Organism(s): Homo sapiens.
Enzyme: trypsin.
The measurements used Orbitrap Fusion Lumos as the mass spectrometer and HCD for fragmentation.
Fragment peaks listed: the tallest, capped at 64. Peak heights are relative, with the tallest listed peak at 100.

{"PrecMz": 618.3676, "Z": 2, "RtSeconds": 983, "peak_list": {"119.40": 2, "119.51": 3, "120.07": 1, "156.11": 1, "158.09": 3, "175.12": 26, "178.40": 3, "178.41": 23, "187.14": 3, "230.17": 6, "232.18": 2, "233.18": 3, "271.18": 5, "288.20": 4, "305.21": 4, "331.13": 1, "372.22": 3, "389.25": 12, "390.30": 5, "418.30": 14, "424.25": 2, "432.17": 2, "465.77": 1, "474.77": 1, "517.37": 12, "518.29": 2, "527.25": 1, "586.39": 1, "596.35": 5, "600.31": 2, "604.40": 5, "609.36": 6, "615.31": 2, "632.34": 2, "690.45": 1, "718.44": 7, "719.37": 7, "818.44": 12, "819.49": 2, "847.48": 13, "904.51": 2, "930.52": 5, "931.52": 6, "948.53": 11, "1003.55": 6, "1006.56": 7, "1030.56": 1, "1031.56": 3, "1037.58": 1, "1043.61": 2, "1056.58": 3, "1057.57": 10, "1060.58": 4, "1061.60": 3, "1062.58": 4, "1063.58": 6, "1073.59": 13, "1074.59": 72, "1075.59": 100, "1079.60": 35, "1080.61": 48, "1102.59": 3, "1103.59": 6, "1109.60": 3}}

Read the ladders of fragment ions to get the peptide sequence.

Precursor m/z = 618.3676, charge = 2+, neutral mass = 1234.721 Da.

The y-ion series, read from the C-terminus, with a start of 19.018 (water plus a proton):
y1 175.12: +156.10 = R
y2 288.20: +113.08 = L/I
y3 389.25: +101.05 = T
y4 518.29: +129.04 = E
y5 632.34: +114.05 = N
y6 719.37: +87.03 = S
y7 818.44: +99.07 = V
Gap between the last y ion and the whole peptide (MH+): 417.29 = L/I with the terminal +304.21

b ladder, read from the N-terminal end, beginning with a proton (1.007):
b1 418.30: +417.29 = L/I with the terminal +304.21
b2 517.37: +99.07 = V
b3 604.40: +87.03 = S
b4 718.44: +114.04 = N
b5 847.48: +129.04 = E
b6 948.53: +101.05 = T
End of the b ladder to MH+ - H2O: 269.19 = a gap, perhaps L/I + R

matched_peptide = (tmtpro)-LVSNETLR; calculated_mass = 1234.721 Da. Telling L from I takes more than these masses.

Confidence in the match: high
Labelled peaks: [(158.09, "y1-NH3"), (175.12, "y1"), (271.18, "y2-NH3"), (288.20, "y2"), (305.21, "intact tag"), (331.13, "SNE internal"), (372.22, "y3-NH3"), (389.25, "y3"), (390.30, "a1"), (418.30, "b1"), (432.17, "SNET internal"), (517.37, "b2"), (518.29, "y4"), (586.39, "b3-H2O"), (604.40, "b3"), (609.36, "precursor-H2O^2"), (615.31, "y5-NH3"), (632.34, "y5"), (690.45, "a4"), (718.44, "b4"), (719.37, "y6"), (818.44, "y7"), (819.49, "a5"), (847.48, "b5"), (930.52, "b6-H2O"), (931.52, "b6-H2O 13C"), (948.53, "b6"), (1043.61, "b7-H2O")]